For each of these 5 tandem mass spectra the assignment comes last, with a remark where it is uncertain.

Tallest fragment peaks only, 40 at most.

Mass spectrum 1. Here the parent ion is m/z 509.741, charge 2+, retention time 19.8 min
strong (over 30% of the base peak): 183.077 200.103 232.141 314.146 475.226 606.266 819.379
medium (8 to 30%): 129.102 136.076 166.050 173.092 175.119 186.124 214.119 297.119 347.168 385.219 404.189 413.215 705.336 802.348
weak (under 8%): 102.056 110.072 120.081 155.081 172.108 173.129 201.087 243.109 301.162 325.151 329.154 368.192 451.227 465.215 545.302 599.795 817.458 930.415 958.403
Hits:
1) AQNVMAGN(deam)GR: secure
Chemical formula: C39H67N15O15S | Calculated monoisotopic mass: 1017.4662 Da | Backbone bonds with an ion: 8 of 9 | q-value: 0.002 | Species: Homo sapiens
Fragment annotation: 172.11 [a2] | 175.12 [y1] | 183.08 [b2-NH3] | 186.12 [internal-NV-CO] | 200.10 [b2] | 214.12 [internal-NV] | 232.14 [y2] | 243.11 [internal-QN] | 297.12 [b3-NH3] | 314.15 [b3] | 329.15 [y3-H2O] | 347.17 [y3] | 385.22 [a4] | 404.19 [y4] | 413.22 [b4] | 475.23 [y5] | 606.27 [y6] | 705.34 [y7] | 802.35 [y8-NH3] | 819.38 [y8] | 930.42 [y9-NH3]

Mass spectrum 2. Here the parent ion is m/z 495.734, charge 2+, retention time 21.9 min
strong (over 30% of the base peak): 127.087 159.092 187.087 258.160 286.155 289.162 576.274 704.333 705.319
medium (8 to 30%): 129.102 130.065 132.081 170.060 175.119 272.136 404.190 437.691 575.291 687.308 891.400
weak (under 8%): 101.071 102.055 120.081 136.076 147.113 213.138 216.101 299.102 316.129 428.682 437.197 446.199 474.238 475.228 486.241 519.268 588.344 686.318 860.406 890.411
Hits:
1) VWETAN(deam)NR: secure
Chemical formula: C42H63N13O15 | Calculated monoisotopic mass: 989.4567 Da | Backbone bonds with an ion: 7 of 7 | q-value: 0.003 | Species: Homo sapiens
Fragment annotation: 102.06 [imm E] | 159.09 [imm W] | 175.12 [y1] | 258.16 [a2] | 272.14 [y2-NH3] | 286.16 [b2] | 289.16 [y2] | 316.13 [internal-WE] | 404.19 [y3] | 437.20 [y7-H2O++] | 437.69 [y7-NH3++] | 446.20 [y7++] | 475.23 [y4] | 576.27 [y5] | 687.31 [y6-H2O] | 705.32 [y6] | 891.40 [y7]

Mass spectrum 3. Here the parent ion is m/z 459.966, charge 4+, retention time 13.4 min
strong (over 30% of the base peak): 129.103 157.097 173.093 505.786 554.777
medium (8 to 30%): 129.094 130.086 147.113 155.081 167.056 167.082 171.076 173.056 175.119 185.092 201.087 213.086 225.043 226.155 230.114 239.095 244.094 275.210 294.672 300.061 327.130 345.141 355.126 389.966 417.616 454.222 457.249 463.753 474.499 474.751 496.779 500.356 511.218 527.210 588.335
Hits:
1) AEDGATPSPSNET(ph)PKKK: favoured
2) AEDGATPSPS(ph)NETPKKK: outside chance
Species: Homo sapiens
Fragment annotation for the first candidate: 129.10 [y1-H2O] | 130.09 [y1-NH3] | 147.11 [y1] | 173.09 [a2] | 201.09 [b2] | 230.11 [internal-GAT] | 244.09 [internal-DGA] | 275.21 [y2] | 345.14 [internal-DGAT] | 355.13 [b4-H2O] | 454.22 [y7-NH3++] | 500.36 [y4] | 505.79 [y9-H3PO4++] | 527.21 [b6-H2O] | 554.78 [y9++]

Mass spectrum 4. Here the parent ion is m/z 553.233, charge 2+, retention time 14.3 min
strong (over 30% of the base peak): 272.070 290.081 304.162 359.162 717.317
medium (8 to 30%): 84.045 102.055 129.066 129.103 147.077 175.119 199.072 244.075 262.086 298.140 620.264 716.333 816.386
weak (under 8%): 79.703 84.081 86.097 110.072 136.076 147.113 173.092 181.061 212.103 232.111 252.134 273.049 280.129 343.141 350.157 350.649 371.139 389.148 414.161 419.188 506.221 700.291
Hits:
1) EC(cam)VPNSN(deam)ER: secure
Chemical formula: C42H68N14O19S | Calculated monoisotopic mass: 1104.4506 Da | Backbone bonds with an ion: 7 of 8 | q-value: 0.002 | Species: Bos taurus
Fragment annotation: 84.05 [imm E-H2O] | 102.06 [a1] | 175.12 [y1] | 212.10 [internal-PN] | 262.09 [a2] | 272.07 [b2-H2O] | 290.08 [b2] | 304.16 [y2] | 350.16 [y6-H2O++] | 350.65 [y6-NH3++] | 359.16 [y6++] | 371.14 [b3-H2O] | 389.15 [b3] | 414.16 [internal-PNSN(deam)] | 419.19 [y3] | 506.22 [y4] | 620.26 [y5] | 700.29 [y6-NH3] | 717.32 [y6] | 816.39 [y7]

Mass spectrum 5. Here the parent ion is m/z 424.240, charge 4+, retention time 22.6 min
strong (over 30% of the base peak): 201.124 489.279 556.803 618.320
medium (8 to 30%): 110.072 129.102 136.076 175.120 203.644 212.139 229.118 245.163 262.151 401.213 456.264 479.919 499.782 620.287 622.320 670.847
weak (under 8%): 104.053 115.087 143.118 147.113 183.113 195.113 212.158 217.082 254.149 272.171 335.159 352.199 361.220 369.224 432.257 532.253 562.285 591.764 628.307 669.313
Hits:
1) KKPPMNSMR(me2)GGLPPR: favoured
Fragment annotation: 104.05 [imm M] | 129.10 [b2++] | 175.12 [y1] | 272.17 [y2] | 352.20 [y3-NH3] | 369.22 [y3] | 456.26 [y8++] | 479.92 [y13+++] | 499.78 [y9++] | 556.80 [y10++] | 622.32 [y11++] | 670.85 [y12++]

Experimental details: This one is from Homo sapiens. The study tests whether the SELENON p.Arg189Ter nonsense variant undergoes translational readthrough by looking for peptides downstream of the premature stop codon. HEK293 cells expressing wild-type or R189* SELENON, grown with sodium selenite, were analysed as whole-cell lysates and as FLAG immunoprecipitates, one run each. Digestion protease: trypsin. Spectra were recorded on Q Exactive using HCD fragmentation.